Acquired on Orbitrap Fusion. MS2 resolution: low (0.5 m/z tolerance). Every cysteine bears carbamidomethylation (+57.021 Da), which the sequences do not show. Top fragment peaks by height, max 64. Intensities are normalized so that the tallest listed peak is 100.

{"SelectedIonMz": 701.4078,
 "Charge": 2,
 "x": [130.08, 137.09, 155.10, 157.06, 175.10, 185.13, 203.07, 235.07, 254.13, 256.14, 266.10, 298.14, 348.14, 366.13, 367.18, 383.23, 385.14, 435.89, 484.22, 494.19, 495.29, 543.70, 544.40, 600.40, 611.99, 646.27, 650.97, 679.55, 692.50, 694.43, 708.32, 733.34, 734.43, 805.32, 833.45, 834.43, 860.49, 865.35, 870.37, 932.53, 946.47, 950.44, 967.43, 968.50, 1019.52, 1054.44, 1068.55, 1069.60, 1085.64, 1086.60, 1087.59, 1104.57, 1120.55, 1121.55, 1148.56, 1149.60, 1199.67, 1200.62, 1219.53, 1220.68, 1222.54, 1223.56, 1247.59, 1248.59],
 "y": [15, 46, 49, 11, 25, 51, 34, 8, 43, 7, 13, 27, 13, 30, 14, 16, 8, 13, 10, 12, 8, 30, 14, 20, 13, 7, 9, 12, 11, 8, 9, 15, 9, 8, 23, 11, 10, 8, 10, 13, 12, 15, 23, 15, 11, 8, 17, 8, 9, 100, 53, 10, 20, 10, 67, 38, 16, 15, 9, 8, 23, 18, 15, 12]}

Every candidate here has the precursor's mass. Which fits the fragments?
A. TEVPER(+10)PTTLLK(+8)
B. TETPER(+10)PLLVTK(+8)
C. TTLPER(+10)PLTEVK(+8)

C, TTLPER(+10)PLTEVK(+8).

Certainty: 0.99
What each peak is: 137.09 is y1-H2O, 155.10 is y1, 175.10 is a2, 185.13 is b2-H2O, 203.07 is b2, 254.13 is y2, 298.14 is b3-H2O, 366.13 is y3-NH3, 383.23 is y3, 385.14 is a4, 484.22 is y4, 543.70 is y9^2, 600.40 is y10^2, 650.97 is y11^2, 692.50 is p-H2O^2, 694.43 is y6, 708.32 is b6, 805.32 is b7, 860.49 is y7, 1019.52 is b9, 1068.55 is y9-H2O, 1086.60 is y9, 1087.59 is y9+i, 1120.55 is a10, 1148.56 is b10, 1149.60 is b10+i, 1199.67 is y10, 1200.62 is y10+i, 1247.59 is b11, 1248.59 is b11+i